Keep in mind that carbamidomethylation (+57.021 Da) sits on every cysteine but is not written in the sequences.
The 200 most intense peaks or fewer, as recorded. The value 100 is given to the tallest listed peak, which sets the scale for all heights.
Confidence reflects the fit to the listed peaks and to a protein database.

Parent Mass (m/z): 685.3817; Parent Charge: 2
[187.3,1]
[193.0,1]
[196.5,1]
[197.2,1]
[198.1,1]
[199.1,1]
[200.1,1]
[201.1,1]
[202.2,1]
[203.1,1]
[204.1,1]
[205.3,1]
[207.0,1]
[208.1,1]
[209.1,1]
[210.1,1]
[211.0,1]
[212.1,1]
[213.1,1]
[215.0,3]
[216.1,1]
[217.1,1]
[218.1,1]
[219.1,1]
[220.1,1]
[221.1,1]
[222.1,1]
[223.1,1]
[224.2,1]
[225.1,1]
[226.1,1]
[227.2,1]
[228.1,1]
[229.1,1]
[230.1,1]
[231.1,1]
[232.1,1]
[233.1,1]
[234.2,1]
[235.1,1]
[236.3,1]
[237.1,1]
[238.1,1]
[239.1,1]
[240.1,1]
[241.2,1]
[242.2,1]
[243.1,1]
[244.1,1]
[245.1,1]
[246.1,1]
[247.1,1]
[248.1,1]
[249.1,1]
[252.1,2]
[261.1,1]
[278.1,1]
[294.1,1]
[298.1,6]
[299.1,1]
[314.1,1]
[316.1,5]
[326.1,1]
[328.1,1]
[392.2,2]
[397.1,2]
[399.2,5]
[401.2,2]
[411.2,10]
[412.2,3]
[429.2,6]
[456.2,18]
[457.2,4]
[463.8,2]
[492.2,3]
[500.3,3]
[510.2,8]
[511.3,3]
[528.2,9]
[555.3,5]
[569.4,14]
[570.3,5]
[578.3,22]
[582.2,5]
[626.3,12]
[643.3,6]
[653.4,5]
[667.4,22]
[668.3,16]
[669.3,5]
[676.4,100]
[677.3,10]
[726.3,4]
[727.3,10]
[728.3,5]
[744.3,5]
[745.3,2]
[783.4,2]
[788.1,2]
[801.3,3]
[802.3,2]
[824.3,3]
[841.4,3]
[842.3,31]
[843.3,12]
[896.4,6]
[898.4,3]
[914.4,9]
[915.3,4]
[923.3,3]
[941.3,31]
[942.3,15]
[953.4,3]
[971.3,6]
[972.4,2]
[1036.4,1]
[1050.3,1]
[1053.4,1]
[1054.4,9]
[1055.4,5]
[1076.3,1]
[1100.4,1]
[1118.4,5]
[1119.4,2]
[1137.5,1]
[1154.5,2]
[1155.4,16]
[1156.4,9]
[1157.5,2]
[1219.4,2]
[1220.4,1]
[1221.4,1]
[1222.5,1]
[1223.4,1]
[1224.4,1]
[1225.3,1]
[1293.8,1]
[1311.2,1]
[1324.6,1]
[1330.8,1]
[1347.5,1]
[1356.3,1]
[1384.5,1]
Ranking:
  TLTIVDTGIGM[+15.9949]TK[+4.0251] (50%)
  TLTLVDTGIGM[+15.9949]TK[+4.0251] (50%)
Measured neutral mass: 1368.749 Da
Marked peaks for the first candidate: b2 215.0 | y2 252.1 | b3-18 298.1 | b3 316.1 | y3 399.2 | b4-18 411.2 | b4 429.2 | y4 456.2 | y4 M+1 457.2 | a5 500.3 | b5-18 510.2 | b5-18 M+1 511.3 | b5 528.2 | y11-18^2 or y5 569.4 | y11^2 578.3 | y6 626.3 | b6 643.3 | p-18^2 676.4 | b7-18 726.3 | y7 727.3 | y7 M+1 728.3 | b7 744.3 | b7 M+1 745.3 | b8-18 783.4 | b8 801.3 | b8 M+1 802.3 | y8-18 824.3 | y8 842.3 | y8 M+1 843.3 | b9-18 896.4 | b9 914.4 | b9 M+1 915.3 | y9-18 923.3 | y9 941.3 | y9 M+1 942.3 | b10-18 953.4 | b10 971.3 | b10 M+1 972.4 | y10 1054.4 | y10 M+1 1055.4 | b11 1118.4 | b11 M+1 1119.4 | y11 1155.4 | y11 M+1 1156.4

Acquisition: The sample was taken from Homo sapiens. The sample: strain: 293T; material: cell lysate; extract: streptavidin affinity purification. The protease used was trypsin. Measurements were performed with LTQ Orbitrap Velos as the instrument. Low-resolution MS/MS; allow 0.5 m/z on fragment masses.